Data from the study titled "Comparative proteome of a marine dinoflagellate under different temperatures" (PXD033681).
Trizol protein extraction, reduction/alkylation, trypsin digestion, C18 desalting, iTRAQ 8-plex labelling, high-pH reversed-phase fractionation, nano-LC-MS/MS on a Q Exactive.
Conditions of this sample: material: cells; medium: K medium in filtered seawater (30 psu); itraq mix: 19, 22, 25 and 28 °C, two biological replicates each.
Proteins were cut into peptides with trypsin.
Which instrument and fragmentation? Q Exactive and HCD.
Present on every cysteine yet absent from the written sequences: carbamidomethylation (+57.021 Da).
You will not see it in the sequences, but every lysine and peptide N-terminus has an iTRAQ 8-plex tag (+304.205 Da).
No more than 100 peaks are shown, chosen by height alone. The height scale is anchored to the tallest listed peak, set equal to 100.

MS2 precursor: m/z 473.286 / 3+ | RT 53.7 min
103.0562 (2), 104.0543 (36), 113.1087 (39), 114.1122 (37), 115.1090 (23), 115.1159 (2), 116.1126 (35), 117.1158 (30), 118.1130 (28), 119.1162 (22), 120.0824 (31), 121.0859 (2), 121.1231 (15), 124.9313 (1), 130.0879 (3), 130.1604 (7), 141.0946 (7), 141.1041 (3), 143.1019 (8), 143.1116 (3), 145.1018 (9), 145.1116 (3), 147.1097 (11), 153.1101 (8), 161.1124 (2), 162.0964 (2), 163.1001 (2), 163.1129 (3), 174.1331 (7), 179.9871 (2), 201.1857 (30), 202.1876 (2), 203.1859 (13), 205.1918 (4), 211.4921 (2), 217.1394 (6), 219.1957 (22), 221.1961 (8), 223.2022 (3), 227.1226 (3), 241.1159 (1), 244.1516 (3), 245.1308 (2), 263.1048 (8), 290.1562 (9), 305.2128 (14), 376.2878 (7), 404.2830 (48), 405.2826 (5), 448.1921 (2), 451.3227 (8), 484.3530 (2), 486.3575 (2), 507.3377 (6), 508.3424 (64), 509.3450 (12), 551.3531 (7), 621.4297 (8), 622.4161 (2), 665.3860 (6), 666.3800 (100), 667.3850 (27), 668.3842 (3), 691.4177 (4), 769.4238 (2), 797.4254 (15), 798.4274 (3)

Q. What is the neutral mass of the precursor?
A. Using (m/z − 1.00728) × 3, the mass is 1416.836 Da.

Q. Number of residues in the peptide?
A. It has 7 residues.

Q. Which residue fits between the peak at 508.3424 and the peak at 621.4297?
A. Difference 113.0873, in line with leucine or isoleucine (L/I) (residue mass 113.0841).

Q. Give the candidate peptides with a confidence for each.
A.
1) VFDMIGK: 90%

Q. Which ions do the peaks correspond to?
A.
| m/z | ion |
|---|---|
| 666.3800 | b3 |
| 508.3424 | y2 |
| 404.2830 | b1 |
| 113.1087 | reporter |
| 114.1122 | reporter |
| 104.0543 | imm M |
| 116.1126 | reporter |
| 117.1158 | reporter |
| 118.1130 | reporter |
| 667.3850 | b3 M+1 |
| 115.1090 | reporter |
| 119.1162 | reporter |
| 797.4254 | b4 |
| 305.2128 | intact tag |
| 509.3450 | y2 M+1 |
| 263.1048 | internal FD |
| 621.4297 | y3 |
| 451.3227 | y1 |
| 376.2878 | a1 |
| 551.3531 | b2 |
| 405.2826 | b1 M+1 |
| 668.3842 | b3 M+2 |
| 798.4274 | b4 M+1 |
| 769.4238 | a4 |
| 115.1159 | reporter |

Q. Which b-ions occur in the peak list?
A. b1, b2, b3 and b4.

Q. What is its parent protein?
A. RNA helicase (PCOR1329_LOCUS74215, A0ABN9XCD3, Prorocentrum cordatum), residues 186 to 192 (shared; other genes: 3).

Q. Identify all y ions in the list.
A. y1, y2 and y3.

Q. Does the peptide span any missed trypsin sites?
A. No missed cleavages.